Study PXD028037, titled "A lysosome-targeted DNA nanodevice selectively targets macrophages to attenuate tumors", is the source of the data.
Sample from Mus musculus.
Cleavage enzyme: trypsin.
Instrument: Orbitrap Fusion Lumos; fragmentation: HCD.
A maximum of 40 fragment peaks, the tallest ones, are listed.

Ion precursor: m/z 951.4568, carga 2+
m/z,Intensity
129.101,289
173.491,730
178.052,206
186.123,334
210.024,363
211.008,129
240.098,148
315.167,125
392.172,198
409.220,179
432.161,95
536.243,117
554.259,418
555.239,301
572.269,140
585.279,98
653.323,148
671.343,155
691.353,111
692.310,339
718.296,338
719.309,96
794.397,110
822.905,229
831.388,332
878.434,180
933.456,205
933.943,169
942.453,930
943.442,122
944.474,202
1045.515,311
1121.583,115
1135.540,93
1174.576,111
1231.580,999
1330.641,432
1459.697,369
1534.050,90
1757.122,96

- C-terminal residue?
  Arginine, written R.

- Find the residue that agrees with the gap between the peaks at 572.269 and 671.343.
  A residue mass of 99.068, that of valine (V), matches the observed gap of 99.074.

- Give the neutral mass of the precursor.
  It comes to 1900.899 Da, via (m/z − 1.00728) × 2.

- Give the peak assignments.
  392.17 (y3 +GC(+57.02)R) | 555.24 (y4 +Y) | 718.30 (y5 +Y) | 831.39 (y6 +L) | 944.47 (y7 +L) | 1045.52 (y8 +T) | 1174.58 (y9 +E) | 1231.58 (y10 +G) | 1330.64 (y11 +V) | 1459.70 (y12 +E) | 794.40 (y13++ +K) | 822.91 (y14++ +G) | 572.27 (b5) | 671.34 (b6 +V) | 878.43 (y15-NH3++) | 240.10 (b2-H2O) | 554.26 (b5-H2O) | 653.32 (b6-H2O) | 942.45 (p-H2O++) | 186.12 (int GK) | 315.17 (int GKE)

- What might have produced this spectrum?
  EQGKEVGETLLYYGC(+57.02)R, secure, 99%

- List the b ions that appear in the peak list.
  b5 and b6.

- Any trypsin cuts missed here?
  missed=1; after K4.